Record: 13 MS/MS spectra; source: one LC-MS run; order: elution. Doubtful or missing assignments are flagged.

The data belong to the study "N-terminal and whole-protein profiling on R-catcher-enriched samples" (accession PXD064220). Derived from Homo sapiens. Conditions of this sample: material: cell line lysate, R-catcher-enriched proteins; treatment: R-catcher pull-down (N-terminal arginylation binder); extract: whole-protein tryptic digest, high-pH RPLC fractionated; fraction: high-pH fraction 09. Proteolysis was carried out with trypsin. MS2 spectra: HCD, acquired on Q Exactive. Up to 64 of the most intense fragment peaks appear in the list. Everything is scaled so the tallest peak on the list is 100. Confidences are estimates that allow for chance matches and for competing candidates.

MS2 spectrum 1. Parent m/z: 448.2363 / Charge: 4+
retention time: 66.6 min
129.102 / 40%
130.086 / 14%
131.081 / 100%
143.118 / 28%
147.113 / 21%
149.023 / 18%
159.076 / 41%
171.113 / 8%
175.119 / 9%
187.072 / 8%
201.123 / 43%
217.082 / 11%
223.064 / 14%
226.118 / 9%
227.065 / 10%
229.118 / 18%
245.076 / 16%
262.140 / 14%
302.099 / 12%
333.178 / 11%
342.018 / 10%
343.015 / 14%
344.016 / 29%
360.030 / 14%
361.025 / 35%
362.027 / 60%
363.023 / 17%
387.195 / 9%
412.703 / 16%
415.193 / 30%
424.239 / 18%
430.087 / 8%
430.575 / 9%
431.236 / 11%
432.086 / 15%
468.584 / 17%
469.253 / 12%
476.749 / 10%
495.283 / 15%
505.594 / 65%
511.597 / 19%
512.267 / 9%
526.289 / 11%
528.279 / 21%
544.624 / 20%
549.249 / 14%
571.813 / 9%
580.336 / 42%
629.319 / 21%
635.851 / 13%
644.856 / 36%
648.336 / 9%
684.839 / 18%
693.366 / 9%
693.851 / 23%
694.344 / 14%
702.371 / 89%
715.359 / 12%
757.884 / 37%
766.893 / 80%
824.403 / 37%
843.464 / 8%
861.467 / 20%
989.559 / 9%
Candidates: {"SAVEDEGLKGK[Methyl]ISEADK": "80%", "SAVEDEGLKGKISE[Methyl]ADK": "10%"}
Too few site-determining ions to place the modification firmly.
Annotated peaks for the leading candidate:
  129.10 y1-H2O
  130.09 y1-NH3
  131.08 a2
  143.12 internal AV-CO
  147.11 y1
  159.08 b2
  171.11 internal AV
  187.07 internal EG
  201.12 internal IS
  217.08 internal SE
  227.07 internal ED-H2O
  229.12 internal VE
  245.08 internal ED
  262.14 y2
  302.10 internal DEG
  333.18 y3
  431.24 y8^2
  468.58 y13^3
  495.28 y9^2
  511.60 y14^3
  544.62 y15^3
  549.25 y5
  580.34 y11^2
  635.85 y12-H2O^2
  644.86 y12^2
  693.37 y13-H2O^2
  693.85 y13-NH3^2
  702.37 y13^2
  757.88 y14-H2O^2
  766.89 y14^2
  843.46 y8-H2O
  861.47 y8
  989.56 y9

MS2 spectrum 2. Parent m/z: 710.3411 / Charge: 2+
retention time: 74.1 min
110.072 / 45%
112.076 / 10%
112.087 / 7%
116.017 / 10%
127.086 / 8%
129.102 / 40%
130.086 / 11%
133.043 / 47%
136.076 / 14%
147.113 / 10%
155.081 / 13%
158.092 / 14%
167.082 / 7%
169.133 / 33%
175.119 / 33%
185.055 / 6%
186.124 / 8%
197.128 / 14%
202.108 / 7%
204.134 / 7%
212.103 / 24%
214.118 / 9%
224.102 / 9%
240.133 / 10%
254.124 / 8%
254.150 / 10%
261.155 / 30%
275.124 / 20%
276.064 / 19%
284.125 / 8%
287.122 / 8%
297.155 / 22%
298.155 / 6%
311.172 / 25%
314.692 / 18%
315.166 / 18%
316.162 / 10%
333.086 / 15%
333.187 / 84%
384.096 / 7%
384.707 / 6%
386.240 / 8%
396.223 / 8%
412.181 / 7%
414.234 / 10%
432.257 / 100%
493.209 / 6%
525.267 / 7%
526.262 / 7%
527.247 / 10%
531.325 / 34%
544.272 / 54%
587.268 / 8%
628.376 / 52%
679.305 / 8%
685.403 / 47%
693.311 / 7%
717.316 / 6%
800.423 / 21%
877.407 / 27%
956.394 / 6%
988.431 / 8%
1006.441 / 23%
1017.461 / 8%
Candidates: {"K[Formyl]GTVEGFEPADNK": "85%"}
Modified residues: formylation on K1
Error: -0.1 ppm
Cleavages seen: 7 of 12
Annotated peaks:
  129.10 a1
  130.09 y1-NH3
  147.11 y1
  186.12 a2
  214.12 b2
  261.16 y2
  284.13 internal PAD
  297.16 b3-H2O
  315.17 b3
  386.24 a4
  396.22 b4-H2O
  414.23 b4
  525.27 b5-H2O
  526.26 y5-H2O
  527.25 y5-NH3
  544.27 y5
  877.41 y8
  988.43 y9-H2O
  1006.44 y9

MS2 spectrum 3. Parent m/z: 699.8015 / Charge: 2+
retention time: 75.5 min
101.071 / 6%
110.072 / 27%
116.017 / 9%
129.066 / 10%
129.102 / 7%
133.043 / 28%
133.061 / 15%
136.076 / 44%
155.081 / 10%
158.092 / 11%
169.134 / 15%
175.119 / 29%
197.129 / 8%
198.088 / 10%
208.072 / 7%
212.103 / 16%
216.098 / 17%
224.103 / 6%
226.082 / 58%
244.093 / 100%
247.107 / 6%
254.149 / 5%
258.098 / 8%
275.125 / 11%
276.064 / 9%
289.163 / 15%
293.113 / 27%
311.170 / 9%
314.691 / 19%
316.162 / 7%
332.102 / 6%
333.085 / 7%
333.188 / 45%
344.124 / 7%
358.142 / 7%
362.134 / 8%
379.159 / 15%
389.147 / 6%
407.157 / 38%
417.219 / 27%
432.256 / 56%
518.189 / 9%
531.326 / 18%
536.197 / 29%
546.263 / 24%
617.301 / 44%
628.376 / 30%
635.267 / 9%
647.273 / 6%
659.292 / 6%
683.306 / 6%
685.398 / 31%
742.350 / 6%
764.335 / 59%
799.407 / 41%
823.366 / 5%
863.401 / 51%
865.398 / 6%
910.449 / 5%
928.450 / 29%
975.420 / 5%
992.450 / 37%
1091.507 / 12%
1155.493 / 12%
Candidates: {"[Formyl]-SQYEVM[Oxidation]AEQNR": "85%"}
Modified residues: formylation on the N-terminus and oxidation on M6
Error: +0.2 ppm
Cleavages seen: 9 of 10
Annotated peaks:
  101.07 immonium Q
  136.08 immonium Y
  158.09 y1-NH3
  175.12 y1
  216.10 a2
  226.08 b2-H2O
  244.09 b2
  289.16 y2
  293.11 internal YE
  379.16 a3
  389.15 b3-H2O
  407.16 b3
  417.22 y3
  518.19 b4-H2O
  536.20 b4
  546.26 y4
  617.30 y5
  635.27 b5
  764.34 y6
  799.41 y7-CH4SO
  863.40 y7
  928.45 y8-CH4SO
  975.42 y8-NH3
  992.45 y8
  1091.51 y9-CH4SO

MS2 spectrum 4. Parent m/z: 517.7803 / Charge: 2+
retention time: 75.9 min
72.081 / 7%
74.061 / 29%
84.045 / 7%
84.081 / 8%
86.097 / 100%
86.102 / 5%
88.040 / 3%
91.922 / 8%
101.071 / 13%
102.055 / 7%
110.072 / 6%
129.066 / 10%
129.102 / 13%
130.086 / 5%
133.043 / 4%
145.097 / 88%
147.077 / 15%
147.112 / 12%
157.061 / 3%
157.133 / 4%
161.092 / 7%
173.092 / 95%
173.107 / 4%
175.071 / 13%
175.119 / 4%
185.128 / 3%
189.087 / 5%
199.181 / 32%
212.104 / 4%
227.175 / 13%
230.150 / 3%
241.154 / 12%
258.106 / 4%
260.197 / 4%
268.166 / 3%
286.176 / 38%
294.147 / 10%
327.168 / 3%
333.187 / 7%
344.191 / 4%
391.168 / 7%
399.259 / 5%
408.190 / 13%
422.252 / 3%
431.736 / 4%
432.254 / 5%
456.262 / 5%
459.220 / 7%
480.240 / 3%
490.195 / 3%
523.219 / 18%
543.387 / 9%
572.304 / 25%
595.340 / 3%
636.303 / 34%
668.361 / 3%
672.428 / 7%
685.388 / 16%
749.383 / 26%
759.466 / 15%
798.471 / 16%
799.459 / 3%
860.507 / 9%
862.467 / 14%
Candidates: {"TALLLDNM[Oxidation]K": "99%"}
Modified residues: oxidation on M8
Error: -1.7 ppm
Cleavages seen: 7 of 8
Annotated peaks:
  74.06 a1
  84.08 immonium K-NH3
  86.10 immonium L/I
  88.04 immonium D
  129.10 y1-H2O
  130.09 y1-NH3
  145.10 a2
  147.11 y1
  157.13 internal AL-CO
  173.09 b2
  185.13 internal AL
  199.18 internal LL-CO
  227.18 internal LL
  230.15 y2-CH4SO
  268.17 b3-H2O
  286.18 b3
  294.15 y2
  344.19 y3-CH4SO
  391.17 y3-NH3
  399.26 b4
  408.19 y3
  431.74 y7^2
  459.22 y4-CH4SO
  490.20 internal LDNM[Oxidation]
  523.22 y4
  572.30 y5-CH4SO
  636.30 y5
  685.39 y6-CH4SO
  749.38 y6
  798.47 y7-CH4SO
  862.47 y7

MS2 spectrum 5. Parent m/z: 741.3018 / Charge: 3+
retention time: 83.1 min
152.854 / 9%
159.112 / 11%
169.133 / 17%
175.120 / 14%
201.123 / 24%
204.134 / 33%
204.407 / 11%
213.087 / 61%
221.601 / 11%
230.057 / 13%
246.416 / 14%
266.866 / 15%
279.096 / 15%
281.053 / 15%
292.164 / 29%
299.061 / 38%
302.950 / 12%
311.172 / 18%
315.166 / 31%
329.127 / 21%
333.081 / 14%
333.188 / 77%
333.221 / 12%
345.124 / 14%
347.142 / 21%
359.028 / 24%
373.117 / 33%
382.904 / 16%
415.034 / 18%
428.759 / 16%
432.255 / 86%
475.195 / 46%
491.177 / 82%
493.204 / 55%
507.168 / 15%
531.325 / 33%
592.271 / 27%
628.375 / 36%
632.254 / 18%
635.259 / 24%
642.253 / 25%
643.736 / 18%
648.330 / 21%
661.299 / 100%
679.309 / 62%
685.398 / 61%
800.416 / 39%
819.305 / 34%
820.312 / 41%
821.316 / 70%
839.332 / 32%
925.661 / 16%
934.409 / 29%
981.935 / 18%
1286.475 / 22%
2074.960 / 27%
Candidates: not identified

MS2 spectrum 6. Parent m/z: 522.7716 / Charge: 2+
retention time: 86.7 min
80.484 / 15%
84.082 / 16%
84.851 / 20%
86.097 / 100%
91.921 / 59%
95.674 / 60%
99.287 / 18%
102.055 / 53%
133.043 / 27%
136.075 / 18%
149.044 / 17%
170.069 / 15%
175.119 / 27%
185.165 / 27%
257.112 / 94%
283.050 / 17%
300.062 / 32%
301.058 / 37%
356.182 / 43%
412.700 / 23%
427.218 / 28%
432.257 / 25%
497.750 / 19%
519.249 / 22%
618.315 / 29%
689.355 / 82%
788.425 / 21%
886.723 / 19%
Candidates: {"[Formyl]-VEVAVESQR": "90%"}
Modified residues: formylation on the N-terminus
Error: +3.7 ppm
Cleavages seen: 5 of 8
Annotated peaks:
  102.06 immonium E
  175.12 y1
  257.11 b2
  356.18 b3
  427.22 b4
  519.25 y4
  618.32 y5
  689.36 y6
  788.43 y7

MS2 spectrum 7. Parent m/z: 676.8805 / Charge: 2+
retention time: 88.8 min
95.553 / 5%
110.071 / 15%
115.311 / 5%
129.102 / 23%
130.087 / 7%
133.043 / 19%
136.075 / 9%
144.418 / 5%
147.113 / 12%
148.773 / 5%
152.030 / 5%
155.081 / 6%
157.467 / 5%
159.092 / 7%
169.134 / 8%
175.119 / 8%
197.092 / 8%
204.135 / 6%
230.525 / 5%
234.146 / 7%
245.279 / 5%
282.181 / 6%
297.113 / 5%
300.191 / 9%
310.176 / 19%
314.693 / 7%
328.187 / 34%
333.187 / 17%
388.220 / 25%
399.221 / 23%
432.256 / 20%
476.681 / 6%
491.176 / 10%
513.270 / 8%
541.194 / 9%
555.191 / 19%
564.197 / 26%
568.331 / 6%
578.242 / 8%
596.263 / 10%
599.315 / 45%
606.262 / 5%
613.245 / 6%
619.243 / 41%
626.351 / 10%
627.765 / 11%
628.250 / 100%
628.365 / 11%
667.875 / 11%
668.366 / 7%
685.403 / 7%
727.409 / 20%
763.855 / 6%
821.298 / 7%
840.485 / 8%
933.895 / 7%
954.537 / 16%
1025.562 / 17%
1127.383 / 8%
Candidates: {"[Formyl]-VSLANLKPNPGSK": "85%"}
Modified residues: formylation on the N-terminus
Error: +0.4 ppm
Cleavages seen: 8 of 12
Annotated peaks:
  129.10 y1-H2O
  130.09 y1-NH3
  147.11 y1
  197.09 b2-H2O
  234.15 y2
  300.19 a3
  310.18 b3-H2O
  328.19 b3
  388.22 y4
  399.22 b4
  513.27 b5
  599.32 y6
  626.35 b6
  667.88 precursor-H2O^2
  668.37 precursor-NH3^2
  727.41 y7
  840.49 y8
  954.54 y9

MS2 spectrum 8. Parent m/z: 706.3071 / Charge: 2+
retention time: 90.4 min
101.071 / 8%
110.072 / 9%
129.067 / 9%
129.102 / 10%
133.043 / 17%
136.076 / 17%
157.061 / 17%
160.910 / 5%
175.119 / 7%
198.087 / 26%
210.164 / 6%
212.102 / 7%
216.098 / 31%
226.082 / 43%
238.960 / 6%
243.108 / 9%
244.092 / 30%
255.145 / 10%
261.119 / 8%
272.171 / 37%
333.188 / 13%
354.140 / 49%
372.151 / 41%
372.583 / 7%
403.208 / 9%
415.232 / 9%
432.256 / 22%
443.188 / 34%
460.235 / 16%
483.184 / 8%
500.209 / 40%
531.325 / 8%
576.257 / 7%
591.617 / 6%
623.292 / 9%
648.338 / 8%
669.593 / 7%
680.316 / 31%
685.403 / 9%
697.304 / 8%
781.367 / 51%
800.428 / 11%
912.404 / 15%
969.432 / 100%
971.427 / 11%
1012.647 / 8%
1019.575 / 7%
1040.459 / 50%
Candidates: {"[Formyl]-GASQAGMTGYGMPR": "90%"}
Modified residues: formylation on the N-terminus
Error: -1.7 ppm
Cleavages seen: 12 of 13
Annotated peaks:
  101.07 immonium Q
  129.07 a2
  136.08 immonium Y
  157.06 b2
  175.12 y1
  216.10 a3
  226.08 b3-H2O
  244.09 b3
  255.15 y2-NH3
  272.17 y2
  354.14 b4-H2O
  372.15 b4
  403.21 y3
  443.19 b5
  460.24 y4
  483.18 b6-NH3
  500.21 b6
  576.26 y11-NH3^2
  623.29 y5
  680.32 y6
  697.30 precursor-H2O^2
  781.37 y7
  912.40 y8
  969.43 y9
  1040.46 y10

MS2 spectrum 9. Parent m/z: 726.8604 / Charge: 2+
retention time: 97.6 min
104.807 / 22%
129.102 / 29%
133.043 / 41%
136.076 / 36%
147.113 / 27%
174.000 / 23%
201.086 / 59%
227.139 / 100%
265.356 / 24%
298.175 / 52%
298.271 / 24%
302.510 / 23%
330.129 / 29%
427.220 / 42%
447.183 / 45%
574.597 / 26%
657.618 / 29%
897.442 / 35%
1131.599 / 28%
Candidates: {"[Formyl]-VVAEEAWENHLK": "40%"}
Annotated peaks:
  129.10 y1-H2O
  147.11 y1
  227.14 b2
  298.18 b3
  330.13 internal AEE
  427.22 b4

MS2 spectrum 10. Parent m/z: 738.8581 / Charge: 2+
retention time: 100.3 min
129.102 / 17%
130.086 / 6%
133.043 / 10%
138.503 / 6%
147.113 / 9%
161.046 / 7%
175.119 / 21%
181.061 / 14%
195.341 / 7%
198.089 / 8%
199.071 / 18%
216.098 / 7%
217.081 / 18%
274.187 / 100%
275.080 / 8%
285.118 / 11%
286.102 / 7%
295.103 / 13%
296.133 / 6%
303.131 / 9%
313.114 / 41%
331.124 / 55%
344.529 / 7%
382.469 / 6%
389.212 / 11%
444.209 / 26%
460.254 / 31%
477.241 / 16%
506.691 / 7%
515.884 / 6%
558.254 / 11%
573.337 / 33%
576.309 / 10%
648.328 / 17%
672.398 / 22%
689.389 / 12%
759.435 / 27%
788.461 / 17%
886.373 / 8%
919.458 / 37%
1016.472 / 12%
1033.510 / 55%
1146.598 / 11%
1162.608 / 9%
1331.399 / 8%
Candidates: {"[Formyl]-STNLNC[Carbamidomethyl]SVIADVR": "85%"}
Modified residues: formylation on the N-terminus and carbamidomethylation on C6
Error: -1.5 ppm
Cleavages seen: 11 of 12
Annotated peaks:
  133.04 immonium C(cam)
  175.12 y1
  199.07 b2-H2O
  216.10 internal TN
  217.08 b2
  274.19 y2
  275.08 internal NC[Carbamidomethyl]
  303.13 a3
  313.11 b3-H2O
  331.12 b3
  389.21 y3
  444.21 b4
  460.25 y4
  558.25 b5
  573.34 y5
  672.40 y6
  759.44 y7
  886.37 b8-H2O
  919.46 y8
  1016.47 y9-NH3
  1033.51 y9
  1146.60 y10

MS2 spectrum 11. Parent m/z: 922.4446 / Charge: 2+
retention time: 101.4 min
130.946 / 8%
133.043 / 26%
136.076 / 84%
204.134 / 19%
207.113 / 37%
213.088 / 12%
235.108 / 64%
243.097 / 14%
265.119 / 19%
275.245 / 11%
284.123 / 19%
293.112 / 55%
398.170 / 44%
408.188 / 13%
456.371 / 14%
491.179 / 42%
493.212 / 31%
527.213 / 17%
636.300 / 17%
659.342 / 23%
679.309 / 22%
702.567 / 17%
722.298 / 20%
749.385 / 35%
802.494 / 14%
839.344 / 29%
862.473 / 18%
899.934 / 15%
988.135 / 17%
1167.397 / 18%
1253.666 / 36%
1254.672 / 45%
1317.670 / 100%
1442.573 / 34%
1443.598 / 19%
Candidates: {"YAYEPADTALLLDNM[Oxidation]K": "90%"}
Modified residues: oxidation on M15
Error: +2.0 ppm
Cleavages seen: 7 of 15
Annotated peaks:
  136.08 immonium Y
  207.11 a2
  235.11 b2
  265.12 internal YE-CO
  284.12 internal PAD
  293.11 internal YE
  398.17 b3
  408.19 y3
  527.21 b4
  636.30 y5
  659.34 y12^2
  749.39 y6
  862.47 y7
  1253.67 y12-CH4SO
  1254.67 y12-CH4SO M+1
  1317.67 y12

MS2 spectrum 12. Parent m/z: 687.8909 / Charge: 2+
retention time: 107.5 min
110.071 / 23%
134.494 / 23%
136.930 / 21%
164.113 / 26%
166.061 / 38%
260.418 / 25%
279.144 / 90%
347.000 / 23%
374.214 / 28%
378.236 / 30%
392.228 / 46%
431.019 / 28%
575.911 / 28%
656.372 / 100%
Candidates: {"[Formyl]-HLLLVDPEGVVR": "35%"}
Annotated peaks:
  110.07 immonium H
  166.06 b1
  279.14 b2
  374.21 b3-H2O
  392.23 b3
  656.37 y6

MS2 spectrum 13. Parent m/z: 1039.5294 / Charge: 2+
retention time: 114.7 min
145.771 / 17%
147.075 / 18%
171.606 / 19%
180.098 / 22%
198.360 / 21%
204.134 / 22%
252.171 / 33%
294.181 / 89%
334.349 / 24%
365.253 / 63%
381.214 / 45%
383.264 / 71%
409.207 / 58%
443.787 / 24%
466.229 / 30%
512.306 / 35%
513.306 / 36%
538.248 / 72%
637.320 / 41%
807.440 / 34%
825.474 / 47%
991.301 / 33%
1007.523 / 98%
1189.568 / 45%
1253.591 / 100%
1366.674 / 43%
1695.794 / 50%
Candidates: {"[Formyl]-LKLEAELGNM[Oxidation]QGLVEDFK": "85%"}
Modified residues: formylation on the N-terminus and oxidation on M10
Error: +2.0 ppm
Cleavages seen: 9 of 17
Annotated peaks:
  252.17 b2-H2O
  294.18 y2
  365.25 b3-H2O
  383.26 b3
  409.21 y3
  512.31 b4
  538.25 y4
  637.32 y5
  807.44 y7
  825.47 b7
  1007.52 precursor-CH4SO^2
  1253.59 y11
  1366.67 y12
  1695.79 y15